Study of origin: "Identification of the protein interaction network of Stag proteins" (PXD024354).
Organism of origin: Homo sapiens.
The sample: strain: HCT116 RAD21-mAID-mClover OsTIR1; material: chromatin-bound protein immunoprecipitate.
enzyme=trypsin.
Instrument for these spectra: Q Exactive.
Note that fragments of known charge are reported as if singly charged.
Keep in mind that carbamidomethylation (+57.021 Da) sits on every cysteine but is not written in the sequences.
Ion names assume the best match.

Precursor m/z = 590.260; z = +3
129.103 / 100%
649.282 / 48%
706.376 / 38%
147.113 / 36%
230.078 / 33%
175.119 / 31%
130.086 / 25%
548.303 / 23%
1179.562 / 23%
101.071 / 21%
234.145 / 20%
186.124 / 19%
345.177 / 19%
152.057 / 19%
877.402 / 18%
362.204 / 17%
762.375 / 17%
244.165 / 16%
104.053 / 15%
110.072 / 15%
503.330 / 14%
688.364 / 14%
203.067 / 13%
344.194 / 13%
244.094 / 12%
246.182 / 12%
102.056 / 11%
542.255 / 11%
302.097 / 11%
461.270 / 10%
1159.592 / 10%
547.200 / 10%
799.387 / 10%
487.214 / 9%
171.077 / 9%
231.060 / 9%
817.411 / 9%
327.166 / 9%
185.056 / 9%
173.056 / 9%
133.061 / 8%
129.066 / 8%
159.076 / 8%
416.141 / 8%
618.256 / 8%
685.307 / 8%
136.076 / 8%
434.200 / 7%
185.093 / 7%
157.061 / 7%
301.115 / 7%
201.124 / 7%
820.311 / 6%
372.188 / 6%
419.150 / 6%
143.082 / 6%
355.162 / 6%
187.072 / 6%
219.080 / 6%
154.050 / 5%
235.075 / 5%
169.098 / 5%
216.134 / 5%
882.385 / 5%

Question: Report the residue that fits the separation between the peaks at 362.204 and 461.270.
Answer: The residue mass of valine (V) is 99.068, which matches the gap of 99.066.

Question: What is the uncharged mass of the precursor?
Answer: 1767.758 Da; that is (m/z − 1.00728) times 3.

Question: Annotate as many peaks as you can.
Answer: 101.07 (immonium Q), 104.05 (immonium M), 129.10 (y1-H2O), 130.09 (y1-NH3), 147.11 (y1), 169.10 (b2-NH3), 186.12 (b2), 216.13 (y2-H2O), 234.15 (y2), 301.12 (b6-NH3^2), 302.10 (int ADD), 344.19 (y3-H2O), 345.18 (y3-NH3), 355.16 (b4-NH3), 362.20 (y3), 372.19 (b4), 416.14 (int DDQG), 461.27 (y4), 487.21 (b5), 548.30 (y5), 618.26 (b6), 688.36 (y7-H2O), 706.38 (y7), 817.41 (y8-NH3), 820.31 (b8)

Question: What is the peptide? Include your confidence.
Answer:
- GKADDMSDDQGTSVQSK (prob. 0.99)

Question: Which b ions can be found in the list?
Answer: b2, b4, b5, b6 and b8.

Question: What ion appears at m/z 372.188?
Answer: Peak at m/z 372.188, assigned b4: the first 4 residues (GKAD), charge 1+.

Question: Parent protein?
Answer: Chromatin assembly factor 1 subunit A (CHAF1A, Q13111), residues 48 to 64.

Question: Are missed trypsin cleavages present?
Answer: 1: after K2.